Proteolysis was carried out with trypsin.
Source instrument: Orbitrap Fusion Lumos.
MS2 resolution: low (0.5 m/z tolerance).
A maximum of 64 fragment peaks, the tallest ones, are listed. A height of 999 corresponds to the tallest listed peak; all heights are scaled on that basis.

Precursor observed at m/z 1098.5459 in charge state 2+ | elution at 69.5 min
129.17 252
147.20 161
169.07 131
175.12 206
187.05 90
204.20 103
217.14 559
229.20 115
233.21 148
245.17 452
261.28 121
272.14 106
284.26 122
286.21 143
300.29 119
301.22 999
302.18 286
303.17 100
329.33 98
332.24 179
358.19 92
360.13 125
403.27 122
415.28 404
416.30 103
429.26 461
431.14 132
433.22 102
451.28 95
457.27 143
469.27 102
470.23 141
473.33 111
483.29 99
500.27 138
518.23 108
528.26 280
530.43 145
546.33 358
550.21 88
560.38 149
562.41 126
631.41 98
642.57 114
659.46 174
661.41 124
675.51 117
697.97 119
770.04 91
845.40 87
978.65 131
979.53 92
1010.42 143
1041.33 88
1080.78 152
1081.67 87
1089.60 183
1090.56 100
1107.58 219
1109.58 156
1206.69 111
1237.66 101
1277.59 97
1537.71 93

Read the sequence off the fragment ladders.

A neutral mass of 2195.077 Da follows from the precursor at m/z 1098.5459 with charge 2+.

y ladder as read from the C-terminus, with water plus a proton (19.018) as the base:
y1 147.20: +128.18 = K/Q
y2 204.20: +57.00 = G
y3 301.22: +97.02 = P
y4 429.26: +128.04 = K/Q
y5 528.26: +99.00 = V
y6 675.51: +147.25 = F
y? 978.65: +303.14 = tentatively F + R, or M(+15.99) + R, order unknown
y? 1107.58: +128.93 = E
y? 1206.69: +99.11 = V
y? 1537.71: +331.02 = a stretch that the mass alone does not identify
Gap from the last y ion to MH+: 658.37 = a stretch that the mass alone does not identify

b ladder as read from the N-terminus, with a proton (1.007) as the base:
b2 245.17: +244.16 = tentatively D + E, or F + P, or L/I + M, or M(+15.99) + P, order unknown
b3 358.19: +113.02 = L/I
b4 473.33: +115.14 = D
b5 530.43: +57.10 = G
b6 659.46: +129.03 = E

Putting the steps together: [244.16]LDGE[331.02]VE[303.14]FV(K/Q)PG(K/Q). This is not a full sequence. Each L may be isoleucine.

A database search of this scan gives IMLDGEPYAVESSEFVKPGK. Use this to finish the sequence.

- IM: calculated 244.125, observed 244.16
- PYA: calculated 331.153, observed 331.02
- SSE: calculated 303.107, observed 303.14
The whole peptide comes to 2195.082 Da, against 2195.077 measured.

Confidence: high
Matched peaks:
147.20: y1
204.20: y2
301.22: y3
429.26: y4
528.26: y5
675.51: y6
978.65: y9
1107.58: y10
1206.69: y11
1537.71: y14
245.17: b2
358.19: b3
473.33: b4
530.43: b5
659.46: b6
129.17: y1-H2O
284.26: y3-NH3
217.14: a2
631.41: a6
1277.59: y12 or a12
979.53: y9 iso1